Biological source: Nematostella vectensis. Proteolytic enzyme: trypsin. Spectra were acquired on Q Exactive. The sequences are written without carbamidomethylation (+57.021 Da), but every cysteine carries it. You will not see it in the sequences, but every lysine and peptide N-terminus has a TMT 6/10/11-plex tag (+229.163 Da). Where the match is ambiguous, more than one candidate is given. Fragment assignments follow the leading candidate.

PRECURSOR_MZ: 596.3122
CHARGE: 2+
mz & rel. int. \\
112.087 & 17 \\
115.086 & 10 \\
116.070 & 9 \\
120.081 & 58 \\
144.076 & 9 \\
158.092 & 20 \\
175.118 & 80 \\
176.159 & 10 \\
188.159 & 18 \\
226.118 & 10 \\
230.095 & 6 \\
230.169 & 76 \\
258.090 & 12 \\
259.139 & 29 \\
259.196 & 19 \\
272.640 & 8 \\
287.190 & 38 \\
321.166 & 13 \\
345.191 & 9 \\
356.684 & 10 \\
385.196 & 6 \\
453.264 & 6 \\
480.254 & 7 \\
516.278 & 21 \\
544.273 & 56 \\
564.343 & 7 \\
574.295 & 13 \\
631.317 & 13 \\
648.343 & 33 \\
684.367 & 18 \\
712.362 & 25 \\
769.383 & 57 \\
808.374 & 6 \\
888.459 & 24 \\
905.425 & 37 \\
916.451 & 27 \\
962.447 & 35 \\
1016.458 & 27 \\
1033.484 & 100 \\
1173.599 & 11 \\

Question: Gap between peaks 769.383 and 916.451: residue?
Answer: The gap equals 147.068 and corresponds to phenylalanine (F), which has a residue mass of 147.068.

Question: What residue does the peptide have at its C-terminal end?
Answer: R, arginine.

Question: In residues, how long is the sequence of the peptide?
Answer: The peptide is 9 residues long.

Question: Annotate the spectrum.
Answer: 175.118 is y1+ +R, 480.254 is y4+ +GFT, 648.343 is y6+ +PA, 808.374 is y7+ +C, 905.425 is y8+ +P, 287.190 is b1+ +G, 544.273 is b3+ +PC, 712.362 is b5+ +PA, 769.383 is b6+ +G, 916.451 is b7+ +F, 158.092 is y1-NH3+, 259.139 is y2-NH3+, 631.317 is y6-NH3+, 259.196 is a1+, 516.278 is a3+, 684.367 is a5+, 888.459 is a7+, 226.118 is PAG internal, 230.095 is PC-CO internal, 258.090 is PC internal, 112.087 is imm. R-NH3, 120.081 is imm. F, 230.169 is intact tag

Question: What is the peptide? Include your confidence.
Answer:
1) GPCPAGFTR (confident)

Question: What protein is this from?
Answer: Uncharacterized protein (NEMVEDRAFT_v1g243181, A7S6D7), residues 154 to 162.

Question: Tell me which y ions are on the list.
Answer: y1, y4, y6, y7 and y8.

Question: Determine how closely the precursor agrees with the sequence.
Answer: The mass error is +2.5 ppm, as the calculated m/z is 596.3107.